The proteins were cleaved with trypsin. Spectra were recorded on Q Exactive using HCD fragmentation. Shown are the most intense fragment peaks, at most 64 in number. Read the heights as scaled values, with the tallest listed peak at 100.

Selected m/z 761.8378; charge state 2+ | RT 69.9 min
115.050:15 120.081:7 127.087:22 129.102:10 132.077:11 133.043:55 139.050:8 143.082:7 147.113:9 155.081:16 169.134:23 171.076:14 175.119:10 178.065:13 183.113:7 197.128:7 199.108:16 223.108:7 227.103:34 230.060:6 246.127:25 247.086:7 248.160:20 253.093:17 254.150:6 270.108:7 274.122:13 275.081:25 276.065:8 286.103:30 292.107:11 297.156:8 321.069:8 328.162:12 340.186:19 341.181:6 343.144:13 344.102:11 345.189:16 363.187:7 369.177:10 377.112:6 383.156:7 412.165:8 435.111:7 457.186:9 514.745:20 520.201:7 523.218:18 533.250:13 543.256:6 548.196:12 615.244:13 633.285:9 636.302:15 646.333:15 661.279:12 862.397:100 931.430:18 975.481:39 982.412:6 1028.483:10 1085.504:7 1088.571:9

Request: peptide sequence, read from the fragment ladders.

Precursor: m/z 761.8378; charge: 2+; neutral mass: 1521.661 Da.

y series, read from the C-terminus, beginning at water plus a proton (19.018):
y1 147.113: +128.095 = K
y2 248.160: +101.047 = T
y3 363.187: +115.027 = D
y4 523.218: +160.031 = C(+57.02)
y5 636.302: +113.084 = L/I
y7 862.397: +226.095 = perhaps E + P (order unknown)
y8 975.481: +113.084 = L/I
y9 1088.571: +113.090 = L/I
From the end of the y ladder to the whole peptide (MH+): 434.10 = a stretch that the mass alone does not identify

The b ions, taken from the N-terminus, build up from a proton (1.007):
b? 115.050: +114.043 = perhaps N, or G + G
b? 275.081: +160.031 = C(+57.02)
b? 435.111: +160.030 = C(+57.02)
b? 548.196: +113.085 = L/I
b? 661.279: +113.083 = L/I

That gives (114.043 Da)C(+57.02)C(+57.02)LL(226.095 Da)LC(+57.02)DTK; these steps do not settle the rest. L = Leu or Ile.

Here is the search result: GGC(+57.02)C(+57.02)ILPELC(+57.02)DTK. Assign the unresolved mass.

114.043: GG, 114.043 by calculation
226.095: PE, 226.095 by calculation
Peptide mass: 1521.663 Da (calculated).

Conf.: 99%
Fragment assignments:
147.113	y(1)
248.160	y(2)
363.187	y(3)
523.218	y(4)
636.302	y(5)
862.397	y(7)
975.481	y(8)
1088.571	y(9)
115.050	b(2)
275.081	b(3)
435.111	b(4)
548.196	b(5)
661.279	b(6)
129.102	y(1)-H2O
247.086	a(3)
520.201	a(5)
633.285	a(6)
340.186	int LPE
377.112	int C(+57.02)DT
615.244	int PELC(+57.02)D
133.043	imm C(cam)